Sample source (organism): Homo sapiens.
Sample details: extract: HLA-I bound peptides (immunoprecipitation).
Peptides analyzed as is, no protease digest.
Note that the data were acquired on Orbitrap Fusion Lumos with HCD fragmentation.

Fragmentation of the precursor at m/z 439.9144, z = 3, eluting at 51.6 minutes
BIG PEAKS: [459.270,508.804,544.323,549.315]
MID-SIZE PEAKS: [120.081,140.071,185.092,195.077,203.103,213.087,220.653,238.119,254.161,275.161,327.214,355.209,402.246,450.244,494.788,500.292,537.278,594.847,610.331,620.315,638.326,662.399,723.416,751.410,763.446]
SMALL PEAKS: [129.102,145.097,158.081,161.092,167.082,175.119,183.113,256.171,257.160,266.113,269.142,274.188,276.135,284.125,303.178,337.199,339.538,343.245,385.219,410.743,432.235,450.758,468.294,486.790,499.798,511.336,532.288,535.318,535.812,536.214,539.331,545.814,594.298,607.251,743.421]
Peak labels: 274.188: y2 +RV, 402.246: y3 +Q, 549.315: y4 +F, 275.161: y4²⁺, 662.399: y5 +I, 763.446: y6 +T, 508.804: y8²⁺ +PR, 339.538: y8³⁺, 544.323: y9²⁺ +A, 594.847: y10²⁺ +T, 257.160: y2-NH3, 532.288: y4-NH3, 499.798: y8-H2O²⁺, 500.292: y8-NH3²⁺, 535.318: y9-H2O²⁺, 535.812: y9-NH3²⁺, 213.087: b2-H2O, 284.125: b3-H2O, 537.278: b5-H2O, 269.142: b5-H2O²⁺, 638.326: b6-H2O, 751.410: b7-H2O, 203.103: a2, 254.161: internal-PR, 276.135: internal-FQ, 337.199: internal-PRT-H2O, 355.209: internal-PRT, 432.235: internal-FQR, 468.294: internal-PRTI, 743.421: internal-PRTIFQ, 120.081: immonium F
Assignment: ETAPRTIFQRV [firm]
Modifications: none
Error: +1.0 ppm
Share of listed intensity explained: 66%
Bond coverage: 8 of 10
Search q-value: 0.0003
Protein: Ataxin-10 (ATXN10, Q9UBB4)
Taxon: Homo sapiens
Precursor neutral mass: 1316.721 Da